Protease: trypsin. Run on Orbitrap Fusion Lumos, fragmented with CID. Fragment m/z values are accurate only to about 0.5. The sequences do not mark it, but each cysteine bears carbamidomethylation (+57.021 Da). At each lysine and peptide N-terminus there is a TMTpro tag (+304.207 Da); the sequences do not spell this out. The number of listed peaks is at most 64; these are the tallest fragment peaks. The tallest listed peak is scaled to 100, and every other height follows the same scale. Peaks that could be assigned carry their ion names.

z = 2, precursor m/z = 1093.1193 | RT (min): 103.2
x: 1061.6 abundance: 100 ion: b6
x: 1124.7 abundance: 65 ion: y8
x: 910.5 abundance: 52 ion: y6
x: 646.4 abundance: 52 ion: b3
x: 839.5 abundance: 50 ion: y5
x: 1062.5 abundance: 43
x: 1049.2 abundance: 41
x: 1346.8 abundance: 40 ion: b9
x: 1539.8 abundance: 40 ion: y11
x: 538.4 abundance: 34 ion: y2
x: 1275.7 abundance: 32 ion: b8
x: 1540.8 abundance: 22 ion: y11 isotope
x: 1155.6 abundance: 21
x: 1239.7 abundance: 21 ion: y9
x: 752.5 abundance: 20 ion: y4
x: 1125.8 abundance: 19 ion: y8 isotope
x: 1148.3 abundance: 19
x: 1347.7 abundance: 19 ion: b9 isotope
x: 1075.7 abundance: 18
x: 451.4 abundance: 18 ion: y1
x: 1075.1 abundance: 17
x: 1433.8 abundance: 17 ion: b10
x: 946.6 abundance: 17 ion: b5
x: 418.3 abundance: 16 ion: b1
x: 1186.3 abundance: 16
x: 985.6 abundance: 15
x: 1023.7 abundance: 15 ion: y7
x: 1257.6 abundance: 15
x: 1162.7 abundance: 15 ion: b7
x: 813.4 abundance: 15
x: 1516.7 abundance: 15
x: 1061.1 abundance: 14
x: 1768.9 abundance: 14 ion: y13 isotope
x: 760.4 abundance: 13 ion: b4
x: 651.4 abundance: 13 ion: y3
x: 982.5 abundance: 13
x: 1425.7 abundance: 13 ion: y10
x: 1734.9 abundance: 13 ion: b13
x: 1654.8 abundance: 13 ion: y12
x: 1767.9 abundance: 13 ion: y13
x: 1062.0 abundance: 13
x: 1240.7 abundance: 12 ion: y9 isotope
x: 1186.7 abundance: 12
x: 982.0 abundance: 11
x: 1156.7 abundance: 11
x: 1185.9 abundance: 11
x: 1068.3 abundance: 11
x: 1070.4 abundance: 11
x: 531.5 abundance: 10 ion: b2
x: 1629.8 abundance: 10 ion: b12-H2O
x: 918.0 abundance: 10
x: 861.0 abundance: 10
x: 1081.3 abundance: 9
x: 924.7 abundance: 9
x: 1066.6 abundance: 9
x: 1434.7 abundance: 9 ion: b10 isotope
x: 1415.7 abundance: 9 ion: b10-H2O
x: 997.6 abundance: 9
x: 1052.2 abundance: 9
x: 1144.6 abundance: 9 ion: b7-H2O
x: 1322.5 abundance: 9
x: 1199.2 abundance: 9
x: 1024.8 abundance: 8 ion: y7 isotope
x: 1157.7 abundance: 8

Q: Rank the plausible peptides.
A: LLDNWDTLASTLSK [secure]

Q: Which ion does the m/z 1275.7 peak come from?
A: The ion b8 gives the peak at m/z 1275.7; it corresponds to the first 8 residues (LLDNWDTL), charge 1+.